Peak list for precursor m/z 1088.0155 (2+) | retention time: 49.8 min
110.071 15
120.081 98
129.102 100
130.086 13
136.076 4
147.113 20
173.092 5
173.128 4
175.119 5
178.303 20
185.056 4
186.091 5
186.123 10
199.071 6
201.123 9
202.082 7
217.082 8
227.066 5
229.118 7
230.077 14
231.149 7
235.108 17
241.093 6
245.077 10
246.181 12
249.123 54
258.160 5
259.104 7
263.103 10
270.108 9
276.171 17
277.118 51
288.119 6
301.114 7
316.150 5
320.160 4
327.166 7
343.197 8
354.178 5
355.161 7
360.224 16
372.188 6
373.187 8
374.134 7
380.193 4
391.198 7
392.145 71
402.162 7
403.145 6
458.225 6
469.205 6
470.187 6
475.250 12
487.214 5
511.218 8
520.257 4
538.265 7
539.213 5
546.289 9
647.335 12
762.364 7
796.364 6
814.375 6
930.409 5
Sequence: FEDFKFDLGNSLDTADNVK, 99%
PTMs: none
Chemical formula: C97H143N23O34
Theoretical neutral mass: 2174.0168 Da
Intensity explained: 84%
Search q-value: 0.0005
Precursor neutral mass: 2174.016 Da
Order not fixed by the main ion series: F1-E2, K5-F6, D7-L12
Ion assignments: 120.081 = immonium F; 129.102 = y1-H2O; 130.086 = y1-NH3; 147.113 = y1; 173.092 = int. TA; 173.128 = int. SL-CO; 199.071 = int. DT-H2O; 201.123 = int. SL; 202.082 = int. NS; 217.082 = int. DT; 227.066 = int. ED-H2O; 229.118 = int. DL; 230.077 = int. DN; 235.108 = int. DF-CO; 241.093 = int. GNS-H2O; 245.077 = int. ED; 246.181 = y2; 249.123 = a2; 259.104 = int. GNS; 263.103 = int. DF; 270.108 = int. DTA-H2O; 276.171 = int. FK; 277.118 = b2; 288.119 = int. DTA; 301.114 = int. ADN; 316.150 = int. SLD; 343.197 = y3-NH3; 360.224 = y3; 372.188 = int. LGNS; 374.134 = b3-H2O; 391.198 = int. DFK; 392.145 = b3; 402.162 = int. TADN; 403.145 = int. DTAD; 458.225 = y4-NH3; 475.250 = y4; 511.218 = a4; 538.265 = int. DFKF; 539.213 = b4; 546.289 = y5; 647.335 = y6; 762.364 = y7; 796.364 = b6-H2O; 814.375 = b6

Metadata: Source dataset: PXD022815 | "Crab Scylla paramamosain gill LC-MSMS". Sample species: Scylla paramamosain. Label-free proteomics of mud crab gills to study responses to low (5 ppt) and high (33 ppt) salinity compared with 25 ppt control, after 6 hours and 10 days of exposure. Three individuals per group were sampled. The peptides result from digestion with trypsin. MS/MS on Orbitrap Fusion Lumos, fragmentation by HCD.